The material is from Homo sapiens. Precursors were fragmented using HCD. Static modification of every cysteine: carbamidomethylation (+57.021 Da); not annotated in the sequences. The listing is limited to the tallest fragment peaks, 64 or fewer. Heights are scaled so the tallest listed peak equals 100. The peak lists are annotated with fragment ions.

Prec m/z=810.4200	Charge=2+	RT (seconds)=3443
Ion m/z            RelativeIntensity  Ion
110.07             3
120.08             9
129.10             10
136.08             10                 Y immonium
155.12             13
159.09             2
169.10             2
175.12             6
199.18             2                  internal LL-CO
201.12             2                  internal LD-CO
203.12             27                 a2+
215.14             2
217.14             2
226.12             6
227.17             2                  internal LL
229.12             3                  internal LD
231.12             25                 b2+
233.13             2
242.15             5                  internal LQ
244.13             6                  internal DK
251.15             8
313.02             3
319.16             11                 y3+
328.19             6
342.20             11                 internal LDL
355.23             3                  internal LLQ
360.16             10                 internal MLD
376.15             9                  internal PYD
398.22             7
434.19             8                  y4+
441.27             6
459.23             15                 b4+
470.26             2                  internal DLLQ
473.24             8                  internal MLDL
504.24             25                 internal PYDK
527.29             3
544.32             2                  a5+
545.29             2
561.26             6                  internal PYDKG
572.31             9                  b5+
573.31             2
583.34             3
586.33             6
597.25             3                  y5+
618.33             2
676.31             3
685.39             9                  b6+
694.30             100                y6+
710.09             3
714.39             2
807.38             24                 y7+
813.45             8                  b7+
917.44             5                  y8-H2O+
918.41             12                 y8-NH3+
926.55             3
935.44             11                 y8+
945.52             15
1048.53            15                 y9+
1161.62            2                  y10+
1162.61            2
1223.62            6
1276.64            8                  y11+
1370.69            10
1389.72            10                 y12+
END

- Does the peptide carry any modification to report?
  No modifications to list.

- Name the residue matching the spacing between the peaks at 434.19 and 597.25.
  The gap equals 163.06 and corresponds to tyrosine (Y), which has a residue mass of 163.06.

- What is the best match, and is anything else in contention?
  1) VMLDLLQIPYDKGD (confidence 99%)

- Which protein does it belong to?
  Inositol 1,4,5-trisphosphate-gated calcium channel ITPR3 (ITPR3, Q14573), residues 1205 to 1218.

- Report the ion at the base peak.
  The ion y6+ gives the peak at m/z 694.30; it corresponds to the last 6 residues (PYDKGD), charge 1+.